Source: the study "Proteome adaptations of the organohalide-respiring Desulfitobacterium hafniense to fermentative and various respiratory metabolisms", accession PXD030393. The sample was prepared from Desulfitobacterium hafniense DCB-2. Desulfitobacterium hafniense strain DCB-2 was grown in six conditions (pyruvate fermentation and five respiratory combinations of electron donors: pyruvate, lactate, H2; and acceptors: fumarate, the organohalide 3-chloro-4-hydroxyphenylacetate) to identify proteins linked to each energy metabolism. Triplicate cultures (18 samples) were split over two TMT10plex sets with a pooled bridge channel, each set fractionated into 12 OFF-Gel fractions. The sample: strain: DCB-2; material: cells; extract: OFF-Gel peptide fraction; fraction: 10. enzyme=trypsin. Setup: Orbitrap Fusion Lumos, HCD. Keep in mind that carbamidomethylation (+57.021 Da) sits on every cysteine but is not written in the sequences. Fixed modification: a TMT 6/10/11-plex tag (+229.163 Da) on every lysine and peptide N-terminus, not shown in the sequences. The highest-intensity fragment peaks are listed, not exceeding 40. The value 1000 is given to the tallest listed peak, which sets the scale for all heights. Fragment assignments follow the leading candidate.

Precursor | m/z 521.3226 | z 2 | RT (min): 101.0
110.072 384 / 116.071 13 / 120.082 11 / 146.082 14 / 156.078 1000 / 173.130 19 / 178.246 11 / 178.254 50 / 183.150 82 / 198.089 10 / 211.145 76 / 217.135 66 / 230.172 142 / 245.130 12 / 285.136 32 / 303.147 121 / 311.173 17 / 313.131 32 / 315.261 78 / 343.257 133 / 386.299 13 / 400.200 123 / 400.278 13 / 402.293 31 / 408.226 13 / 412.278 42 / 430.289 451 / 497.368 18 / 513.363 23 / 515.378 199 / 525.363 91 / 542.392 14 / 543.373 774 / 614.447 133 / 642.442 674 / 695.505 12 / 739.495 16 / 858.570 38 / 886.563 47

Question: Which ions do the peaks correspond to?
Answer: 110.072: imm H, 120.082: imm F, 156.078: y(1), 217.135: internal-PF-CO, 230.172: intact tag, 245.130: internal-PF, 285.136: y(2)-H2O, 303.147: y(2), 315.261: a(1), 343.257: b(1), 400.200: y(3), 402.293: a(2), 412.278: b(2)-H2O, 430.289: b(2), 515.378: a(3), 525.363: b(3)-H2O, 543.373: b(3), 614.447: a(4), 642.442: b(4), 739.495: b(5), 858.570: a(6), 886.563: b(6)

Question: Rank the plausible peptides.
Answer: ISLVPFH (99%)

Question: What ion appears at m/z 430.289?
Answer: m/z 430.289 is identified as b(2), representing the first 2 residues (IS), charge 1+.

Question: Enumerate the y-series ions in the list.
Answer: y1, y2 and y3.

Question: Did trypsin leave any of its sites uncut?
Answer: No missed sites.